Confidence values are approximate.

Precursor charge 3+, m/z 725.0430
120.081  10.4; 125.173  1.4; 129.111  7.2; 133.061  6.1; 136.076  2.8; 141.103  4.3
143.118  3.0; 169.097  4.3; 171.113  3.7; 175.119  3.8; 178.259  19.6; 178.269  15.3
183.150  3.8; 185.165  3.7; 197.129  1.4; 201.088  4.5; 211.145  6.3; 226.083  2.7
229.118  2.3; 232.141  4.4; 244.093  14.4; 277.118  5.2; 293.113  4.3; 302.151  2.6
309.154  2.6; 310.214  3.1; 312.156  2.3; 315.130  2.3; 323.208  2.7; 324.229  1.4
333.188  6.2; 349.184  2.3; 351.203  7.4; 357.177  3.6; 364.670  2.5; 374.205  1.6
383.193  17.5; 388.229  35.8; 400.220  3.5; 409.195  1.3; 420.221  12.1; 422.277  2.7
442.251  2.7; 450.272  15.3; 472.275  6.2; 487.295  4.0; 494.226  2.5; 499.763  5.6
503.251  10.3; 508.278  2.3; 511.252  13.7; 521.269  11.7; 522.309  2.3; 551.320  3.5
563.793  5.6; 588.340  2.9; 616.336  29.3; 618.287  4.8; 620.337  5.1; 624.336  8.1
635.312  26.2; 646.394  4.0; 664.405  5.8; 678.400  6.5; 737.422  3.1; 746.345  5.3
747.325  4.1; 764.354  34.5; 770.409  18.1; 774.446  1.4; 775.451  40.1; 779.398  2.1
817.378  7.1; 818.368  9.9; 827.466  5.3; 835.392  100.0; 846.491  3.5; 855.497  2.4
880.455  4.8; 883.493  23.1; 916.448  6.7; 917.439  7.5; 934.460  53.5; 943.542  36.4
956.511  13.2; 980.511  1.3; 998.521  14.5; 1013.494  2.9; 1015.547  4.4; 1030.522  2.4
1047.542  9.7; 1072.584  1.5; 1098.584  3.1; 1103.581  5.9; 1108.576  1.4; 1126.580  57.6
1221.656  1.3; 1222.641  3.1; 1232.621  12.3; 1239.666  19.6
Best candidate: IPIYEPGLDQLVAENTSTGR
Conf.: near certain, 99%
Also possible: none in contention
Modified residues: none
Precursor mass error: +0.4 ppm
Intensity explained: 63%
Bond coverage: 18 of 19
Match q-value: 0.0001
Observed mass: 2172.107 Da
Order not fixed by the main ion series: P6-G7
Assignments: [(136.08, "imm. Y"), (143.12, "GL-CO internal"), (171.11, "GL internal"), (175.12, "y1"), (183.15, "a2"), (201.09, "AE internal"), (211.15, "b2"), (229.12, "LD internal"), (232.14, "y2"), (244.09, "DQ internal"), (293.11, "YE internal"), (309.15, "y6-H2O^2"), (315.13, "AEN internal"), (324.23, "b3"), (333.19, "y3"), (357.18, "LDQ internal"), (374.21, "PIY internal"), (383.19, "PGLD internal"), (409.20, "y8-H2O^2"), (420.22, "y4"), (487.30, "b4"), (503.25, "PIYE internal"), (511.25, "PGLDQ internal"), (521.27, "y5"), (588.34, "a5"), (616.34, "b5"), (618.29, "y6-NH3"), (624.34, "PGLDQL internal"), (635.31, "y6"), (746.35, "y7-H2O"), (747.33, "y7-NH3"), (764.35, "y7"), (770.41, "b7"), (779.40, "y15^2"), (817.38, "y8-H2O"), (818.37, "y8-NH3"), (835.39, "y8"), (855.50, "a8"), (883.49, "b8"), (916.45, "y9-H2O"), (917.44, "y9-NH3"), (934.46, "y9"), (980.51, "b9-H2O"), (998.52, "b9"), (1030.52, "y19^2"), (1047.54, "y10"), (1098.58, "a10"), (1108.58, "b10-H2O"), (1126.58, "b10"), (1221.66, "b11-H2O"), (1222.64, "b11-NH3"), (1239.67, "b11")]

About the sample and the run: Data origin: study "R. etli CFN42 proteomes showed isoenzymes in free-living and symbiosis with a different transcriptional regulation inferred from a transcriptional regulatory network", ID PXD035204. Origin (species): Rhizobium etli CFN 42. Sample details: strain: CFN42; material: free-living cells; setting: free-living culture; time: 6 h growth; medium: minimal medium with ammonium chloride and succinate. The protein sample was treated with trypsin for digestion. The instrument was LTQ, and the fragmentation method was HCD.